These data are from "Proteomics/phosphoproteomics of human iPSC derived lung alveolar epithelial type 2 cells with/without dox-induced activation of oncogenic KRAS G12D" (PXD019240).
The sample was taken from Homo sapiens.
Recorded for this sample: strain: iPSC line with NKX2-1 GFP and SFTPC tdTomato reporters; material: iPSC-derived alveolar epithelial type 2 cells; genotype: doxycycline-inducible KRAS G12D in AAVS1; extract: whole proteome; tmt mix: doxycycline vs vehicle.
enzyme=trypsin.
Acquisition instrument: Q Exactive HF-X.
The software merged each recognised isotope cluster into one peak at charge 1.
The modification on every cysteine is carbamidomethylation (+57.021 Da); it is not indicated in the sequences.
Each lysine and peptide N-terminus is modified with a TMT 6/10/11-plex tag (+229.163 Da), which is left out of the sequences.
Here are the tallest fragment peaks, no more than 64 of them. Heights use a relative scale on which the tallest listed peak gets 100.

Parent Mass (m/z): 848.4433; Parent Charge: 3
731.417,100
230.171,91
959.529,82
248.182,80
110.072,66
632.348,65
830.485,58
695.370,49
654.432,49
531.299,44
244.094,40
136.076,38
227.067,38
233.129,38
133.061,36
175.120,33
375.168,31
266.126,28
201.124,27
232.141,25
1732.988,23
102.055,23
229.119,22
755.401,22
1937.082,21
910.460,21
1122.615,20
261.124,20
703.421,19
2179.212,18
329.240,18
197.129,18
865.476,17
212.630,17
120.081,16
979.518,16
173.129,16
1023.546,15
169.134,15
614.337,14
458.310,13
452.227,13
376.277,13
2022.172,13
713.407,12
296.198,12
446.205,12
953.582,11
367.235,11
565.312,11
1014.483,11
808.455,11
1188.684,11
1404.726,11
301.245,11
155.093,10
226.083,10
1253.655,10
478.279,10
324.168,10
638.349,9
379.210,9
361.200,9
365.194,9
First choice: VSDTVVEPYNATLSVHQLVEN 0.90
PTMs: only the fixed ones; Chemical formula: C109[13C]4H180N27[15N]O38; Monoisotopic mass: 2542.3118 Da; Intensity explained: 50%; Backbone bonds with an ion: 8 of 20; Observed mass: 2542.308 Da; Peptide ends: one end was not made by the enzyme; Stretches of unproven order: S2-D3, P8-A11, T12-E20
Identified fragments:
731.417,100 "b5"
230.171,91 "intact tag"
959.529,82 "b7"
248.182,80 "?"
110.072,66 "Imm-H"
632.348,65 "b4"
830.485,58 "b6"
695.370,49 "?"
654.432,49 "?"
531.299,44 "b3"
244.094,40 "y2-18"
136.076,38 "Imm-Y"
227.067,38 "?"
233.129,38 "?"
133.061,36 "y1"
175.120,33 "?"
375.168,31 "int(PYN)"
266.126,28 "?"
201.124,27 "?"
232.141,25 "?"
1732.988,23 "?"
102.055,23 "Imm-E"
229.119,22 "?"
755.401,22 "?"
1937.082,21 "?"
910.460,21 "?"
1122.615,20 "?"
261.124,20 "?"
703.421,19 "a5"
2179.212,18 "?"
329.240,18 "b1"
197.129,18 "?"
865.476,17 "?"
212.630,17 "?"
120.081,16 "?"
979.518,16 "?"
173.129,16 "?"
1023.546,15 "?"
169.134,15 "?"
614.337,14 "b4-18"
458.310,13 "?"
452.227,13 "int(SVHQ)"
376.277,13 "?"
2022.172,13 "?"
713.407,12 "b5-18"
296.198,12 "?"
446.205,12 "int(PYNA)"
953.582,11 "?"
367.235,11 "?"
565.312,11 "?"
1014.483,11 "?"
808.455,11 "?"
1188.684,11 "?"
1404.726,11 "b11"
301.245,11 "a1"
155.093,10 "?"
226.083,10 "?"
1253.655,10 "?"
478.279,10 "int(VHQL)"
324.168,10 "int(SVH)"
638.349,9 "?"
379.210,9 "int(HQL)"
361.200,9 "?"
365.194,9 "int(VHQ)"